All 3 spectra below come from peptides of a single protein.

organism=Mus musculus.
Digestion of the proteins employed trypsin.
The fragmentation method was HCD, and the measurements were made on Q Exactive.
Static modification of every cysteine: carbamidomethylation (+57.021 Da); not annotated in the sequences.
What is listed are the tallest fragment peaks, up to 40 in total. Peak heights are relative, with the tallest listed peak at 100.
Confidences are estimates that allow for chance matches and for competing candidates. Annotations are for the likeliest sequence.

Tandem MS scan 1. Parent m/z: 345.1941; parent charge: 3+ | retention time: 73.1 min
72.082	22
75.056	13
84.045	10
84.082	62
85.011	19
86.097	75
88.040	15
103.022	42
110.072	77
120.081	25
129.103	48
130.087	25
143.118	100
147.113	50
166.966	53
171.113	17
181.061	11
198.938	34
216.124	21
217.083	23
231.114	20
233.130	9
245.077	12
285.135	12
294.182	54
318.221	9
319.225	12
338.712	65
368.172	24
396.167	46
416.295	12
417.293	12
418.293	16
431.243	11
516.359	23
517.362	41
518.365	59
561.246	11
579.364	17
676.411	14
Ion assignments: y1 147.11, y3 416.30, y4 579.36, y5 676.41, y5^2+ 338.71, b2 245.08, y1-18 129.10, y1-17 130.09, a1 88.04, a2 217.08, imm E-18 84.05, imm K-17 84.08, imm L/I 86.10
Possible identities: {"DEIPYLRK": "99%"}

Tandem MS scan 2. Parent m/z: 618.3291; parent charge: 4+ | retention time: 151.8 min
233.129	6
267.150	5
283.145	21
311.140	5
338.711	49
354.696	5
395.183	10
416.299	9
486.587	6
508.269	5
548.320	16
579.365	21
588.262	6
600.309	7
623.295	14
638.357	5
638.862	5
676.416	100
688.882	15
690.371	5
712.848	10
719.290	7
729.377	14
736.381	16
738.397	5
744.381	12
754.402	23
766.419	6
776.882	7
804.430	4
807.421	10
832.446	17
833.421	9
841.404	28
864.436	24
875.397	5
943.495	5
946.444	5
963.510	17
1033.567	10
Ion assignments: y3 416.30, y4 579.37, y5 676.42, y5^2+ 338.71, y8 1033.57, y10^2+ 638.36, y11^2+ 688.88, y12^2+ 754.40, y14^2+ 832.45, y19^3+ 738.40, b3 395.18, b4 508.27, b5 623.30, b6 736.38, b7 807.42, b8 864.44, b9 963.51, b14^2+ 776.88, b15^2+ 841.40, y10^2+ 13C 638.86
Possible identities: {"WAHLDIAGVMTNKDEIPYLRK": "99%"}

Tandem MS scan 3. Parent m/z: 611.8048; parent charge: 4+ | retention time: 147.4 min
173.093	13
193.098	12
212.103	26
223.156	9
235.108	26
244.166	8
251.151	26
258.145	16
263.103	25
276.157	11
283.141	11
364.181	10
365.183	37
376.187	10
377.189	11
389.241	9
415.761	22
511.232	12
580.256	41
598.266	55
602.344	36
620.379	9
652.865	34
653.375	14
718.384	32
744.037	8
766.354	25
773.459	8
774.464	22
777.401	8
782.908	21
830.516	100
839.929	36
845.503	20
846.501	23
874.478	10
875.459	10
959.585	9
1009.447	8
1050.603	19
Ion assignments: y2 276.16, y3 389.24, y10^2+ 602.34, y11^2+ 652.87, y12^2+ 718.38, y13^2+ 782.91, y14^2+ 839.93, y15^2+ 875.46, b2 251.15, b4 511.23, b5 598.27, b7 766.35, b9 1009.45, y2-18 258.15, b3-18 364.18, b5-18 580.26, a2 223.16, internal PAN 283.14
Possible identities: {"HLMESPANEMTPTRFAEIIEK": "99%"}

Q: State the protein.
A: Cytosol aminopeptidase (Lap3, Q9CPY7).

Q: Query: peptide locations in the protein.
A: HLMESPANEMTPTRFAEIIEK (201-221), WAHLDIAGVMTNKDEIPYLRK (477-497), DEIPYLRK (490-497).

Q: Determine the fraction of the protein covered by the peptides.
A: covered=42; length=519 residues; coverage=8%